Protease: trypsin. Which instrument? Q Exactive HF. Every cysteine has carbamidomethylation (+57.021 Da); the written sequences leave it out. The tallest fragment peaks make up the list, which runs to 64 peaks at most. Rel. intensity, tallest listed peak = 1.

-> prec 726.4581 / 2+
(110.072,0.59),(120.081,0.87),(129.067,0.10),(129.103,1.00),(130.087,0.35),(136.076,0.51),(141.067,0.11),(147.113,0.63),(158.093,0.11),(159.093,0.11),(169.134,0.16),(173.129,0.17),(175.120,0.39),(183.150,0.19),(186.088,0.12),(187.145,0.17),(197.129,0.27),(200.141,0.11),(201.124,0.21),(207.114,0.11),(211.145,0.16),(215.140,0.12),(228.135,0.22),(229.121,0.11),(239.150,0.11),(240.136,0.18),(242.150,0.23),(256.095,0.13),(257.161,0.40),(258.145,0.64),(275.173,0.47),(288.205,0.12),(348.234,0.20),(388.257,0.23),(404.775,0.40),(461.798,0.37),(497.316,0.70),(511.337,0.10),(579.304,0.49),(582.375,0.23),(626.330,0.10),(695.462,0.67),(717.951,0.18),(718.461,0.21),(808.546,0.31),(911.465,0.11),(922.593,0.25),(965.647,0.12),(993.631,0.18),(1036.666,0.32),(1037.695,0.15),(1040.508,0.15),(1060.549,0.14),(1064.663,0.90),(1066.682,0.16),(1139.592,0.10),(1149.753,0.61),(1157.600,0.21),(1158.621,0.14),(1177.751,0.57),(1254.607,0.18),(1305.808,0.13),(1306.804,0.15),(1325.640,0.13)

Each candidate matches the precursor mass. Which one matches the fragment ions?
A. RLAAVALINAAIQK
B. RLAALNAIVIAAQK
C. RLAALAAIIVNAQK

Candidate A. Matched b and y ions: 16 for A, 6 for B and 4 for C.

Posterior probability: 0.99
Marked peaks: 147.11 [y1], 275.17 [y2], 388.26 [y3], 511.34 [b5], 582.38 [b6], 695.46 [b7], 348.23 [b7²⁺], 808.55 [b8], 404.78 [b8²⁺], 922.59 [b9], 461.80 [b9²⁺], 993.63 [b10], 497.32 [b10²⁺], 1064.66 [b11], 1177.75 [b12], 1305.81 [b13], 129.10 [y1-H2O], 130.09 [y1-NH3], 257.16 [y2-H2O], 258.15 [y2-NH3], 1036.67 [a11], 1149.75 [a12], 717.95 [precursor-NH3²⁺], 158.09 [NA-CO internal], 186.09 [NA internal], 200.14 [IN-CO internal], 228.14 [IN internal], 242.15 [IQ internal], 1306.80 [b13 isotope]